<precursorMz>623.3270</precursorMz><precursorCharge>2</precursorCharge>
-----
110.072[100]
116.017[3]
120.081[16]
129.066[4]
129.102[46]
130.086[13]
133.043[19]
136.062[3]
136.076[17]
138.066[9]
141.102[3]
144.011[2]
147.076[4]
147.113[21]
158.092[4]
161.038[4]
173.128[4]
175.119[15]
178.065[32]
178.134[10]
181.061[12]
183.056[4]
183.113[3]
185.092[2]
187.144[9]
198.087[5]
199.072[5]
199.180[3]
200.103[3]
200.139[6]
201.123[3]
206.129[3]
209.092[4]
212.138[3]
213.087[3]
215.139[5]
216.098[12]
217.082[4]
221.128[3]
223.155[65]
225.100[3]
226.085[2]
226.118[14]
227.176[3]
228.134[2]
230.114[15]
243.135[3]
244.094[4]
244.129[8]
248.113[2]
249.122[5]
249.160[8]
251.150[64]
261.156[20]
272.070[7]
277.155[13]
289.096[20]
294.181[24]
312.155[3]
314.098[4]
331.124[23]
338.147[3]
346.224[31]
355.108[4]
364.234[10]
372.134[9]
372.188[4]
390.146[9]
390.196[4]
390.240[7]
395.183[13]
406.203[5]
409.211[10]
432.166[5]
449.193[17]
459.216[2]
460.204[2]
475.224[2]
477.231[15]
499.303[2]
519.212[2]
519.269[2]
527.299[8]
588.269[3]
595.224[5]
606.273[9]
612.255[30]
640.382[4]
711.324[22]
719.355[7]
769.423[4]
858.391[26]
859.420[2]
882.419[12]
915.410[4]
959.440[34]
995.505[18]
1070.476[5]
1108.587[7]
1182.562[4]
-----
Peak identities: {"147.113": "y1", "261.156": "y2", "390.196": "y3", "477.231": "y4", "606.273": "y5", "719.355": "y6", "882.419": "y7", "995.505": "y8", "1108.587": "y9", "251.150": "b2", "364.234": "b3", "527.299": "b4", "640.382": "b5", "769.423": "b6", "129.102": "y1-H2O", "130.086": "y1-NH3", "244.129": "y2-NH3", "372.188": "y3-H2O", "459.216": "y4-H2O", "460.204": "y4-NH3", "346.224": "b3-H2O", "223.155": "a2", "499.303": "a4", "199.072": "ES-H2O internal", "199.180": "LL-CO internal", "215.139": "LE-CO internal", "216.098": "EN-CO internal", "217.082": "ES internal", "227.176": "LL internal", "243.135": "LE internal", "244.094": "EN internal", "249.160": "LY-CO internal", "277.155": "LY internal", "331.124": "SEN internal", "390.240": "LLY internal", "110.072": "imm. H", "136.076": "imm. Y"}
Top hit: HLLYLESENK 99%
Formula: C56H88N14O18
Calculated mass: 1244.6401 Da
Share of listed intensity explained: 53%
Bonds covered: 9 of 9
Measured neutral mass: 1244.639 Da
Order not shown by the fragments: none

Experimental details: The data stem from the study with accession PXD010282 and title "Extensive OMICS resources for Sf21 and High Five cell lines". The study's record names Spodoptera frugiperda and Trichoplusia ni. Recorded for this sample: strain: Sf21; material: cells; extract: tryptic peptides, high pH reversed-phase prefractionated; method: MaxQuant Andromeda peak list, HCD FTMS. Digestion enzyme: trypsin. Multiply charged fragments may be listed at their singly charged m/z, since the data were charge-deconvoluted.